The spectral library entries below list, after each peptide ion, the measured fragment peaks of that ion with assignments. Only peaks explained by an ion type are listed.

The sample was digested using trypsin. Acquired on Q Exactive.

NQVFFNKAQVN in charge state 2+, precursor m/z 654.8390
243.11, int 1000 (b2+)
342.18, int 372 (b3+)
226.08, int 317 (b2-NH3+)
133.06, int 260 (y1+)
967.50, int 174 (y8+)
820.43, int 134 (y7+)
120.08, int 112 (F immonium)
1066.56, int 104 (y9+)
325.15, int 103 (b3-NH3+)
232.13, int 102 (y2+)
673.36, int 78 (y6+)
101.07, int 75 (Q immonium)
559.32, int 69 (y5+)
Probability correct: 99%

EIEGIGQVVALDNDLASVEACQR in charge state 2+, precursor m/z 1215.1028
1504.70, int 1000 (y14+)
1603.77, int 774 (y15+)
1320.58, int 561 (y12+)
1433.67, int 517 (y13+)
1887.92, int 404 (y18+)
792.36, int 369 (y7+)
606.26, int 362 (y5+)
1205.56, int 340 (y11+)
429.20, int 327 (b4+)
1702.84, int 307 (y16+)
477.22, int 287 (y4+)
976.49, int 278 (y9+)
863.40, int 265 (y8+)
411.19, int 248 (b4-H2O+)
826.43, int 224 (b8+)
524.27, int 190 (b5-H2O+)
808.42, int 190 (b8-H2O+)
514.29, int 186 (a5+)
187.07, int 169 (internal EG)
542.28, int 163 (b5+)
727.36, int 155 (b7+)
225.12, int 134 (b2-H2O+)
705.33, int 131 (y6+)
285.15, int 130 (internal GQV)
406.19, int 130 (y3+)
215.14, int 128 (a2+)
243.13, int 119 (b2+)
300.15, int 111 (internal IEG)
1091.51, int 108 (y10+)
354.16, int 96 (b3-H2O+)
175.12, int 95 (y1+)
186.09, int 95 (internal GQ)
709.35, int 89 (b7-H2O+)
925.50, int 83 (b9+)
Probability correct: 99%